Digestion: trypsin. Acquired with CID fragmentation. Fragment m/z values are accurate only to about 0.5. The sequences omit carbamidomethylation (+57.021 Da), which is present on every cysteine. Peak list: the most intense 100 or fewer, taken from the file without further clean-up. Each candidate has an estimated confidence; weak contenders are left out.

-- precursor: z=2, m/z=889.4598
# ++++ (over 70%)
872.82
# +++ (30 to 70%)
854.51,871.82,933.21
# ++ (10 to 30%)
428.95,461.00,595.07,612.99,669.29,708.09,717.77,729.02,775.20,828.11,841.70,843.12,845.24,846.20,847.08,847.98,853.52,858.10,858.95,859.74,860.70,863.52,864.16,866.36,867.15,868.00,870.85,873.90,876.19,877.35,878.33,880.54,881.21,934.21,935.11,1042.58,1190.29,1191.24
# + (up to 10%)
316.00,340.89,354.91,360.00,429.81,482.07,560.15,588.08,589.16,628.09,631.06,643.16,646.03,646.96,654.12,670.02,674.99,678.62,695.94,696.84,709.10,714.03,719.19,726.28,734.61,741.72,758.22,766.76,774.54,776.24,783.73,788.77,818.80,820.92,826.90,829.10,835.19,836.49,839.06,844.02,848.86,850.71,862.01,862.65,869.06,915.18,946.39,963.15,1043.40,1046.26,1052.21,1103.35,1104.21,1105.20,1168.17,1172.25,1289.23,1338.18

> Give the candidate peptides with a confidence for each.
IDM[+15.9949]LVSGIGTGGTVTGAGR (confidence 0.99)

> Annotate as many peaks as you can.
y(4) = 360.00; y(5) = 461.00; y(9) = 775.20; y(10) = 876.19; y(11) = 933.21; y(12) = 1046.26; y(13) = 1103.35; y(14) = 1190.29; b(5) = 588.08; b(6) = 674.99; b(8) = 845.24; y(7)-H2O = 643.16; y(11)-H2O = 915.18; b(7)-H2O = 714.03; y(9) 13C = 776.24; y(11) 13C = 934.21; y(13) 13C = 1104.21; y(14) 13C = 1191.24

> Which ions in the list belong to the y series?
y4, y5, y9, y10, y11, y12, y13 and y14.

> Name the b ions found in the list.
b5, b6 and b8.

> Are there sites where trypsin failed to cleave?
It has none.